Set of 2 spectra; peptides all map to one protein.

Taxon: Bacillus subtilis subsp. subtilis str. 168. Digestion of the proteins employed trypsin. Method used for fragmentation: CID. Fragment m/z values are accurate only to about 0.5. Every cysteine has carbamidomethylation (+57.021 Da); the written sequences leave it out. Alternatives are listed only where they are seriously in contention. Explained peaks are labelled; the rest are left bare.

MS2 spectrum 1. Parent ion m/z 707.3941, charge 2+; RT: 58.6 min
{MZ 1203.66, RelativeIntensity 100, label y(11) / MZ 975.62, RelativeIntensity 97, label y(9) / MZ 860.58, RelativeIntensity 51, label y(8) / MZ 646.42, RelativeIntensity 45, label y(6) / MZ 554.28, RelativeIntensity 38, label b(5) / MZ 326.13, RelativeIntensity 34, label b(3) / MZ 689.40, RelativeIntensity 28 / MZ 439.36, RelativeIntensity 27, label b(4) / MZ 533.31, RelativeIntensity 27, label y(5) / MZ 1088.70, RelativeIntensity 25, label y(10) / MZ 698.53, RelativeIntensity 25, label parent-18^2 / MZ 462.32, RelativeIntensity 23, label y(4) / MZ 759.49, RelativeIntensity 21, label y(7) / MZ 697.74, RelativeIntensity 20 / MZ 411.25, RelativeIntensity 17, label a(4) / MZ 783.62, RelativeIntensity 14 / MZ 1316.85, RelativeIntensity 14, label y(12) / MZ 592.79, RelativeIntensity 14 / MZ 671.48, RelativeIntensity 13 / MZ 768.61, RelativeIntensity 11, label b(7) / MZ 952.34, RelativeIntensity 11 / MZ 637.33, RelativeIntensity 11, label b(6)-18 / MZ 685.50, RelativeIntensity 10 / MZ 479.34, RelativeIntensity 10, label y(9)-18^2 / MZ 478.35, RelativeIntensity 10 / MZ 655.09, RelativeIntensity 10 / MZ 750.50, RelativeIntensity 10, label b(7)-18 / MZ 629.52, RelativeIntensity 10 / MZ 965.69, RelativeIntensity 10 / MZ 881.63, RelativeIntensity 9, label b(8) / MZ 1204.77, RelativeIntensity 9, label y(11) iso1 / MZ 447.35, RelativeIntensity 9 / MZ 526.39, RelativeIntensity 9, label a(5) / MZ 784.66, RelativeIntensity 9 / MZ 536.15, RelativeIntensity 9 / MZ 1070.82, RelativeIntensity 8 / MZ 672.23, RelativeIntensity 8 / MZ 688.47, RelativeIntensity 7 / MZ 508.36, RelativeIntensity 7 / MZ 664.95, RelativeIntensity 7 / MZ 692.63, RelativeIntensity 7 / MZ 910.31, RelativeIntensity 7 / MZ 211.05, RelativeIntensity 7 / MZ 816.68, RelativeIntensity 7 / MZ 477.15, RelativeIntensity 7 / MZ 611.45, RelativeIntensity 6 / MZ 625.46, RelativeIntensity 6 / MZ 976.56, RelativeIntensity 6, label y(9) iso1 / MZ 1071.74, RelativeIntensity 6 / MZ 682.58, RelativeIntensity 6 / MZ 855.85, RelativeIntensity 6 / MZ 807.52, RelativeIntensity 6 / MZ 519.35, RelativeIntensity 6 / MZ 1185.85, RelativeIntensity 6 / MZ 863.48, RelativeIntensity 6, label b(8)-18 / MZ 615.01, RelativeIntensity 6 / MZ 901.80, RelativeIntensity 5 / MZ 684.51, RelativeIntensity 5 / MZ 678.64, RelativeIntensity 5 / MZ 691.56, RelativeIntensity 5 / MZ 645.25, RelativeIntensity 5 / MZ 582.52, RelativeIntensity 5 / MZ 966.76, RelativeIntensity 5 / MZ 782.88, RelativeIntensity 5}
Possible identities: {"PLDIDTIIASVEK": "almost certain"}

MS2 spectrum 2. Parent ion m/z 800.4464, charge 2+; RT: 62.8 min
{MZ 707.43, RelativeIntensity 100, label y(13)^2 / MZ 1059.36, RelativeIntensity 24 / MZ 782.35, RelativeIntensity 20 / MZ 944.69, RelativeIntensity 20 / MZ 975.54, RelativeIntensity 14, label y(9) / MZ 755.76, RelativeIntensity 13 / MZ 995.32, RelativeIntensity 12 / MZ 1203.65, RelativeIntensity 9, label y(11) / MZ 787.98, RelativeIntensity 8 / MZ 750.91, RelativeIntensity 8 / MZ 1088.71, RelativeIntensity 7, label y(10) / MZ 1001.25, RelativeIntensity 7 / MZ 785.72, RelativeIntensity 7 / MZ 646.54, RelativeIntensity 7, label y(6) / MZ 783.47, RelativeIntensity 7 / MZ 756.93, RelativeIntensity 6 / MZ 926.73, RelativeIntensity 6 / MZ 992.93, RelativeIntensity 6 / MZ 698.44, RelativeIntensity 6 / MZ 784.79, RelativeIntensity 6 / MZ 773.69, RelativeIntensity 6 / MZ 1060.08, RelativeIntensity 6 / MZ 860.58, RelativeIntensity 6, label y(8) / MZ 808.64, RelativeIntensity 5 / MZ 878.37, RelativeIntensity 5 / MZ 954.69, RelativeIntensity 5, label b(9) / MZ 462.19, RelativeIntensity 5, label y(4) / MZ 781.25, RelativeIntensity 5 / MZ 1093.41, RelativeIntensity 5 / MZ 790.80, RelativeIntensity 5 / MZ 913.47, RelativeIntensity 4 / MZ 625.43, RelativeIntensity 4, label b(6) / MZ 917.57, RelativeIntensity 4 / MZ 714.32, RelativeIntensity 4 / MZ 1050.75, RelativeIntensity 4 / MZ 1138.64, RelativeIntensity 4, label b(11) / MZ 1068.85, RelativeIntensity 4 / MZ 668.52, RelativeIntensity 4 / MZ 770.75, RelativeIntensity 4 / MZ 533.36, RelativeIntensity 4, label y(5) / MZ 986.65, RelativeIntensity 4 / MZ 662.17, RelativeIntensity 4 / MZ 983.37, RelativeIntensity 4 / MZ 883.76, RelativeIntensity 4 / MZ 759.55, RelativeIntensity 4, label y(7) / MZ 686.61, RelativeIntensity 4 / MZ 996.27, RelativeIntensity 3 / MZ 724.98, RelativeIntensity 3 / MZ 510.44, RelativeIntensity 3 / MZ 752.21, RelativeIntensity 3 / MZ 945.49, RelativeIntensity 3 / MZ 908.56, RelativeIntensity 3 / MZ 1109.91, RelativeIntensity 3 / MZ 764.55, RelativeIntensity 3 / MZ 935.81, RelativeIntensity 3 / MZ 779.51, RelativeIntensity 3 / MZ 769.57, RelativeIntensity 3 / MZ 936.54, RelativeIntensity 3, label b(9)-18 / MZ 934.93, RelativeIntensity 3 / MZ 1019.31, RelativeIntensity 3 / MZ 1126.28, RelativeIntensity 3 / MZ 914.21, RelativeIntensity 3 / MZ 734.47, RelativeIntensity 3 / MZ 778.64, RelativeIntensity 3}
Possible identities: {"VSPLDIDTIIASVEK": "almost certain"}

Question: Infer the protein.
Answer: Pyruvate dehydrogenase E1 component subunit beta (pdhB, P21882).

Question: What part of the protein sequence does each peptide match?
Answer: VSPLDIDTIIASVEK (239-253), PLDIDTIIASVEK (241-253).

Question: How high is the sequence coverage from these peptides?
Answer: They cover 5% of the protein, 15 of its 325 residues.